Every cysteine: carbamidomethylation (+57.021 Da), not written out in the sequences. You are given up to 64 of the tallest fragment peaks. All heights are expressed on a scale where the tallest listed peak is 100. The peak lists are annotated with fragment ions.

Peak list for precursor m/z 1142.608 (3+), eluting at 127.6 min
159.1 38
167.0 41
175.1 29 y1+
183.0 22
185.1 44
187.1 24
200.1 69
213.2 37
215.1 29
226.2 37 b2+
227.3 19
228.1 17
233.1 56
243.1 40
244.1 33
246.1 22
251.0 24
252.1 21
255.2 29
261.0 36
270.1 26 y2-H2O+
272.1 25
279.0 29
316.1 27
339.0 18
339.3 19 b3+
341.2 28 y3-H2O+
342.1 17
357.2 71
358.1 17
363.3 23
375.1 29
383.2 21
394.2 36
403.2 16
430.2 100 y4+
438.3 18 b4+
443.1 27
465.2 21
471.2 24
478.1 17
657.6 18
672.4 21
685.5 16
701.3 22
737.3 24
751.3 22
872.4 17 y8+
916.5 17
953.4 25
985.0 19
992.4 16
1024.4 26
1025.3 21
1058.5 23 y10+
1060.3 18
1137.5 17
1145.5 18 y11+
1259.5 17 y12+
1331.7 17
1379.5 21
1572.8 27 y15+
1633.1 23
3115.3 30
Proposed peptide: PKIVILPHQDLCPDGAVLEANSGETILDAALR
Certainty: 90%
Monoisotopic mass: 3424.8024 Da | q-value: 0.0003 | Protein match: 2Fe-2S ferredoxin (fdx, P0A9R5) | Precursor neutral mass: 3424.802 Da | Residues the ladder does not order: P1-K2, I5-V17, L18-A20, G23-E24, T25-D28, A29-L31

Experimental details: Organism of origin: Escherichia coli. Recorded for this sample: material: cells. Protease for the digest: trypsin. Tandem mass spectra were obtained on Orbitrap Fusion Lumos. Expect fragment mass errors of up to 0.5 m/z.